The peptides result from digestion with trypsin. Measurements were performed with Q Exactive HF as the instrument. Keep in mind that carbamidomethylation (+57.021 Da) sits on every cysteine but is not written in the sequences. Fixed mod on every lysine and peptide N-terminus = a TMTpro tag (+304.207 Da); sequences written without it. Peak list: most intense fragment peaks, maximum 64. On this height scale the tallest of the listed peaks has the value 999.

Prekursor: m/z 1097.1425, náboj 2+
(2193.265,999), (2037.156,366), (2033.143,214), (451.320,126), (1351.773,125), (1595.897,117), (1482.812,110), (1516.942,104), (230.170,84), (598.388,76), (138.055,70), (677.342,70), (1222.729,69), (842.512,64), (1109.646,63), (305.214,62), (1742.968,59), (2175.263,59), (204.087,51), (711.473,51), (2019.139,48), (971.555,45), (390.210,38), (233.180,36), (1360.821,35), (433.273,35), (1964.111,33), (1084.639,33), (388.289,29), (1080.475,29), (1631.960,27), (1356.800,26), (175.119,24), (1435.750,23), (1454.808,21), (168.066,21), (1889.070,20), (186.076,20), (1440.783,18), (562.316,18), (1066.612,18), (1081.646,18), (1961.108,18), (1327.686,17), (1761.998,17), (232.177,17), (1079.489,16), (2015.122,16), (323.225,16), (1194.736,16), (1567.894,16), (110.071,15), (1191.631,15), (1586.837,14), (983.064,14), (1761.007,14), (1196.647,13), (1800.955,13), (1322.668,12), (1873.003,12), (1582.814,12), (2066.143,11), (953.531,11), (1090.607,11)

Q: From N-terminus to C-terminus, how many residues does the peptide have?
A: The peptide is 10 residues long.

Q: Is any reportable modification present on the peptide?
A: No, there is none to report.

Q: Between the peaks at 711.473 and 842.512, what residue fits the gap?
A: The spacing comes out at 131.039. That corresponds to methionine (M), residue mass 131.040.

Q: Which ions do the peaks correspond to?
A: {"y1 +K": 451.320, "y2 +F": 598.388, "y3 +L": 711.473, "y4 +M": 842.512, "y5 +E": 971.555, "y6 +L": 1084.639, "y7 +K": 1516.942, "y8 +D": 1631.960, "y9 +E": 1761.007, "b1 +Q": 433.273, "b2 +E": 562.316, "b3 +D": 677.342, "b4 +K": 1109.646, "b5 +L": 1222.729, "b6 +E": 1351.773, "b7 +M": 1482.812, "b8 +L": 1595.897, "b9 +F": 1742.968, "a4": 1081.646, "a5": 1194.736, "a7": 1454.808, "a8": 1567.894, "p": 2193.265, "cleaved tag": 305.214, "y9 iso1": 1761.998}

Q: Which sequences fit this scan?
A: QEDKLEMLFK - 99%